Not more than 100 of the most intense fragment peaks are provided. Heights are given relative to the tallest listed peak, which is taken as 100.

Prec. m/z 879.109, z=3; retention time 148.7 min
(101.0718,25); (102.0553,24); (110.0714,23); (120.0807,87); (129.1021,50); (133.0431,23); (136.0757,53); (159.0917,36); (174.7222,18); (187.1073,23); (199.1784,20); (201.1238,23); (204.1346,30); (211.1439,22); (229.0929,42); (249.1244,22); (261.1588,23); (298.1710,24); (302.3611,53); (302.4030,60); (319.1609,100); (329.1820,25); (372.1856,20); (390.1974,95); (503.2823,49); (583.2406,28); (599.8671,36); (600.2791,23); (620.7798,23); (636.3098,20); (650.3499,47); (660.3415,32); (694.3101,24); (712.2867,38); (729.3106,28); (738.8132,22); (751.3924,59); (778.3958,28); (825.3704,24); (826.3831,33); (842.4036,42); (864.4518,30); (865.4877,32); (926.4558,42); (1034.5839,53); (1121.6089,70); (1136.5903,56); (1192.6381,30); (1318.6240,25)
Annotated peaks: 204.1346 is y2 +GK; 319.1609 is y3 +N(+0.98); 390.1974 is y4 +A; 503.2823 is y5 +I; 650.3499 is y6 +F; 751.3924 is y7 +T; 1034.5839 is y10 +GLL; 1121.6089 is y11 +S; 1192.6381 is y12 +A; 229.0929 is b2 +NN; 600.2791 is b6; 729.3106 is b7 +E; 842.4036 is b8 +I; 129.1021 is y1-H2O; 187.1073 is y2-NH3; 372.1856 is y4-H2O; 583.2406 is b6-NH3; 712.2867 is b7-NH3; 825.3704 is b8-NH3; 249.1244 is internal-TF; 261.1588 is internal-FI; 329.1820 is internal-ASGL; 102.0553 is immonium E; 120.0807 is immonium F; 133.0431 is immonium C(cam)
Assignment: NNSNGLEIGC(+57.02)VVDAASGLLTFIAN(+0.98)GK [secure]
Molecular formula: C112H183N31O40S; Explained intensity: 58%; Backbone bonds with an ion: 13 of 25; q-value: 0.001

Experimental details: The study's record names Mus musculus and Rattus norvegicus. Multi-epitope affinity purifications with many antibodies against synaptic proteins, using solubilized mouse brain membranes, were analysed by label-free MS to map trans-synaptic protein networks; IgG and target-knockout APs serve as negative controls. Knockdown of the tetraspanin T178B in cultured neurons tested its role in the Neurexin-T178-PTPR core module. Conditions of this sample: material: brain membrane fraction; treatment: none (input membranes); method: Q Exactive HF-X, HCD top25. The proteins were cleaved with trypsin. Spectra were acquired by HCD fragmentation.